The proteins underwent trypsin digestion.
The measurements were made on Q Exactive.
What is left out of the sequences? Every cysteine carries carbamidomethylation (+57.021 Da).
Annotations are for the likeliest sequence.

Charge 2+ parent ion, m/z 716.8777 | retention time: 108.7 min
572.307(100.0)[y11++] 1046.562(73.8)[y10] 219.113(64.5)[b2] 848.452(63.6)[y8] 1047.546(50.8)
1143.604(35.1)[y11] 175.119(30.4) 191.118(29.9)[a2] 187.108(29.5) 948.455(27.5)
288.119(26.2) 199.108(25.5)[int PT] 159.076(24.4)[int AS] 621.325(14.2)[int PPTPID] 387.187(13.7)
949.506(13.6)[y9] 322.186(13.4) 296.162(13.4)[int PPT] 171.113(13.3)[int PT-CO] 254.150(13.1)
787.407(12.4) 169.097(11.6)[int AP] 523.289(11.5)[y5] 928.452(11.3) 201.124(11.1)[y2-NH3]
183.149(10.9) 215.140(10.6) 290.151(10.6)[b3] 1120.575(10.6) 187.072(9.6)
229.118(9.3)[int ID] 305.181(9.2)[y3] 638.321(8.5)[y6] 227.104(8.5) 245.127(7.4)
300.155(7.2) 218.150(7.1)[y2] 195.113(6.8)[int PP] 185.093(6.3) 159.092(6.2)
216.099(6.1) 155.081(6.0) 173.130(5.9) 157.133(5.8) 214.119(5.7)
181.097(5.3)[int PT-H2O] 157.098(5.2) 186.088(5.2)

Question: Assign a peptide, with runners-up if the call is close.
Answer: FAAPPTPIDFASAK
Confidence in the match: 99%